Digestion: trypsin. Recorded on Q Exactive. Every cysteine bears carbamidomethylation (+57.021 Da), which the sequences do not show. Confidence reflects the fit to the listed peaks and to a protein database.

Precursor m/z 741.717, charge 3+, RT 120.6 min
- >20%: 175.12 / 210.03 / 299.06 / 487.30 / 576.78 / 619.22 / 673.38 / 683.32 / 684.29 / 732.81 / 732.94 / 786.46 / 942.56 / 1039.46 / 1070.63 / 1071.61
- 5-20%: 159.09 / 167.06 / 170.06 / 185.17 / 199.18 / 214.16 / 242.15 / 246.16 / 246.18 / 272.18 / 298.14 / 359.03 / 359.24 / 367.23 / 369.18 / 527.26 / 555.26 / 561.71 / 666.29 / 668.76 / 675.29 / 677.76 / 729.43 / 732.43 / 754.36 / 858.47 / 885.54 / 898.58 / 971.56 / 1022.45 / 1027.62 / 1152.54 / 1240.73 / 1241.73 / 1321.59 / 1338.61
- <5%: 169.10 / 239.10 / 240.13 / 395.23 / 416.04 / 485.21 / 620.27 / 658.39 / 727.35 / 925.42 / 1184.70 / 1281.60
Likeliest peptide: APEAWQAGGGNLEGVIWQIAR [very high, 99%]
PTMs: none; Monoisotopic mass: 2222.1232 Da; Intensity explained: 60%; Cleavages seen: 17 of 20; Neutral mass: 2222.129 Da; Order not fixed by the main ion series: A1-P2
Interpreted peaks: 673.38 [y5] | 786.46 [y6] | 942.56 [y8] | 1071.61 [y9] | 1039.46 [b11] | 487.30 [y4] | 175.12 [y1] | 683.32 [b6] | 555.26 [b5] | 159.09 [Imm-W] | 1338.61 [b14] | 246.16 [y2] | 754.36 [b7] | 359.24 [y3] | 1152.54 [b12] | 242.15 [int. QI] | 298.14 [b3] | 885.54 [y7] | 369.18 [b4] | 214.16 [int. QI-CO] | 666.29 [b6-NH3] | 1321.59 [b14-NH3] | 527.26 [a5] | 169.10 [b2] | 925.42 [b10] | 1281.60 [b13]